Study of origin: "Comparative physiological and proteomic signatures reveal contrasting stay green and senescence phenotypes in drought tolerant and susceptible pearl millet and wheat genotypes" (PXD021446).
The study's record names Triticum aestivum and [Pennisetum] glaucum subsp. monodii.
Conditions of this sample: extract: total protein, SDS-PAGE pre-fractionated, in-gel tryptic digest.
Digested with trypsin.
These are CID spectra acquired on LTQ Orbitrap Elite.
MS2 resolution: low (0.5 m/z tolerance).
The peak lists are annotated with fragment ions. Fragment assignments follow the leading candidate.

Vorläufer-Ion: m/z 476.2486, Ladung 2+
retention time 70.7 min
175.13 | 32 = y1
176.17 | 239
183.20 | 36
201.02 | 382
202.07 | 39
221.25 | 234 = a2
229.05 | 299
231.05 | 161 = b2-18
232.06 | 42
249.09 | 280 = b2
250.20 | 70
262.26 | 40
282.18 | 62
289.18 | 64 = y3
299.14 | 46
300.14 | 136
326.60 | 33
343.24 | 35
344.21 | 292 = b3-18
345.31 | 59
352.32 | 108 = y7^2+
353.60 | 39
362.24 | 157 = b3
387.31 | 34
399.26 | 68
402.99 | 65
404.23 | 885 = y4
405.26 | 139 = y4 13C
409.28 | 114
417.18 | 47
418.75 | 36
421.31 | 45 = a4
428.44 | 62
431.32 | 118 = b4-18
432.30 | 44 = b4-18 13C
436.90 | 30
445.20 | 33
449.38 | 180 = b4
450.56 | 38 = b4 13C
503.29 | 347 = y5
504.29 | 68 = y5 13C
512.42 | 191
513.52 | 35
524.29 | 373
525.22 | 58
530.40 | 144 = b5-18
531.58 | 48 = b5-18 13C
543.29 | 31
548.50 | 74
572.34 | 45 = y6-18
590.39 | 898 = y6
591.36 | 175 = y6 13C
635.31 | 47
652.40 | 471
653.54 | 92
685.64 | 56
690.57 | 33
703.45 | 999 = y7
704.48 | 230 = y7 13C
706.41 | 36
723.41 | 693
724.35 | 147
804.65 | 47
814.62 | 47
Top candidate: FTLSVN(+0.98)GGR
ID confidence: near certain
PTMs: deamidation on N6; Error: +0.5 ppm; Backbone bonds with an ion: 6 of 8; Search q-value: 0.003; Precursor neutral mass: 950.483 Da